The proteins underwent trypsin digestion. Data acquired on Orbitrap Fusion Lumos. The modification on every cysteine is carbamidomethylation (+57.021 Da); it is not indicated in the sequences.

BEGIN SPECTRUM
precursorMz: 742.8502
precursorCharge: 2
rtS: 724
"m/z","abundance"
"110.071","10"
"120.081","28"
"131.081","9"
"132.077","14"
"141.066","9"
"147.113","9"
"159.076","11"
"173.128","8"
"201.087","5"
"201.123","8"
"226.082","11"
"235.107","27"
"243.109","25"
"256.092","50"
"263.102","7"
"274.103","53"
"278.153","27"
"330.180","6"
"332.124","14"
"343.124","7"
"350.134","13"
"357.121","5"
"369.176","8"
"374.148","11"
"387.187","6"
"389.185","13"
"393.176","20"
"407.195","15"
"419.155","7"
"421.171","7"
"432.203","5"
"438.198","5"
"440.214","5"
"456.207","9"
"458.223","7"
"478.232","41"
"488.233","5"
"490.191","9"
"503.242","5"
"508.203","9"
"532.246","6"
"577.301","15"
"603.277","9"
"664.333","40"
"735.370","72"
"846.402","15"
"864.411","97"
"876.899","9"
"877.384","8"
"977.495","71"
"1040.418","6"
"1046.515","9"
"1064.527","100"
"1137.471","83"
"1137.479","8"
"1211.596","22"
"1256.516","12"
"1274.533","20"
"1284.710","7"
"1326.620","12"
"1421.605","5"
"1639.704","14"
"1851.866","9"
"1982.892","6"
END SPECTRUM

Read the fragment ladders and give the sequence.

Precursor at m/z 742.8502 and 2+, hence neutral mass 1483.686 Da.

Take water plus a proton (19.018) as the start and read the y series from the C-terminus:
y1 147.113: +128.095 = K
y2 278.153: +131.040 = M
y3 407.195: +129.042 = E
y4 478.232: +71.037 = A
y5 577.301: +99.069 = V
y6 664.333: +87.032 = S
y7 735.370: +71.037 = A
y8 864.411: +129.041 = E
y9 977.495: +113.084 = L/I
y10 1064.527: +87.032 = S
y11 1211.596: +147.069 = F
y12 1326.620: +115.024 = D
Last y -> MH+ (whole peptide): 158.07 = a gap (could be A + S, or G + T, in either order)

The b ions, taken from the N-terminus, build up from a proton (1.007):
b2 159.076: +158.069 = a gap (could be A + S, or G + T, in either order)
b3 274.103: +115.027 = D
b4 421.171: +147.068 = F
b5 508.203: +87.032 = S

Partial sequence: [gap 158.069]DFSLEASVAEMK. Mass does not tell L from I, so L stands for either.

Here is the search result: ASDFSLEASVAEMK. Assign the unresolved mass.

AS accounts for the 158.069 gap (calc. 158.069).
The peptide's calculated mass is 1483.686 Da.

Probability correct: 0.99
What each peak is:
- F immonium, 120.081
- a2, 131.081
- b2-H2O, 141.066
- y1, 147.113
- b2, 159.076
- int SL-CO, 173.128
- int EA, 201.087
- int SL, 201.123
- int FS, 235.107
- b3-H2O, 256.092
- int DF, 263.102
- b3, 274.103
- y2, 278.153
- int AEM, 332.124
- int SDF, 350.134
- int EASV, 387.187
- y3-H2O, 389.185
- a4, 393.176
- y3, 407.195
- b4, 421.171
- y4, 478.232
- b5-H2O, 490.191
- b5, 508.203
- y5, 577.301
- b6-H2O, 603.277
- y6, 664.333
- y7, 735.370
- y8-H2O, 846.402
- y8, 864.411
- y9, 977.495
- y10-H2O, 1046.515
- y10, 1064.527
- y11, 1211.596
- y12, 1326.620
Probable co-eluting peptide: NQMVIAFFHPYCNAGGGGER [z=3] - b2 243.109, b3 374.148, y6 532.246, y10 1040.418, y11 1137.471, y12 1274.533, y13 1421.605, y15 1639.704, y17 1851.866, y18 1982.892